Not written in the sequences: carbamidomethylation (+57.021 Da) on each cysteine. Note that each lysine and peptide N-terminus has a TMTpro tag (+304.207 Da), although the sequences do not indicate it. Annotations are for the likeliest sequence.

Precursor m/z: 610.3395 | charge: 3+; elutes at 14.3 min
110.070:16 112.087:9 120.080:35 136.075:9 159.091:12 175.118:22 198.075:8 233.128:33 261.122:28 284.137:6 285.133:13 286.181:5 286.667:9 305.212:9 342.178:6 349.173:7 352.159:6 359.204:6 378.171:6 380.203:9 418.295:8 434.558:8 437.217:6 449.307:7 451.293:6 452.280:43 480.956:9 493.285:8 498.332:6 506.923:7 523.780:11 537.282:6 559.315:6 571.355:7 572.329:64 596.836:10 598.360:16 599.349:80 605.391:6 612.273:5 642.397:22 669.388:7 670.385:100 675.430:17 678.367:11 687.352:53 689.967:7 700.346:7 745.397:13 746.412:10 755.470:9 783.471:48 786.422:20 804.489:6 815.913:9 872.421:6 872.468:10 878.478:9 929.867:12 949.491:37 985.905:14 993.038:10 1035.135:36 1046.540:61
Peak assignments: {"y_1 +R": 175.118, "y_4 +HFL": 572.329, "y_4++": 286.667, "y_5 +D": 687.352, "y_6 +V": 786.422, "y_7 +Y": 949.491, "y_8 +P": 1046.540, "y_8++": 523.780, "b_1 +F": 452.280, "b_2 +F": 599.349, "b_3 +A": 670.385, "b_4 +L": 783.471, "a_2": 571.355, "a_3": 642.397, "a_4": 755.470, "internal-PY-CO": 233.128, "internal-PY": 261.122, "internal-HF": 285.133, "internal-VDH": 352.159, "internal-PYVDH": 612.273, "H immonium": 110.070, "R-NH3 immonium": 112.087, "F immonium": 120.080, "Y immonium": 136.075, "intact tag": 305.212}
Sequence: FFALPYVDHFLR 0.99
Calculated mass: 1827.9997 Da
Mass error: -1.6 ppm
Share of listed intensity explained: 68%
Backbone bonds with an ion: 9 of 11
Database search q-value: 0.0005
Protein: Large ribosomal subunit protein uL29m (MRPL47, Q9HD33)
Protein positions: 199-210
Taxon: Homo sapiens
Neutral mass: 1827.997 Da
Residues the ladder does not order: H9-L11

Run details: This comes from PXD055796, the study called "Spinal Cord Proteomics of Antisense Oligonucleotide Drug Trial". Sample organism: Homo sapiens. The digestion used trypsin. Which instrument and fragmentation? Orbitrap Astral and HCD.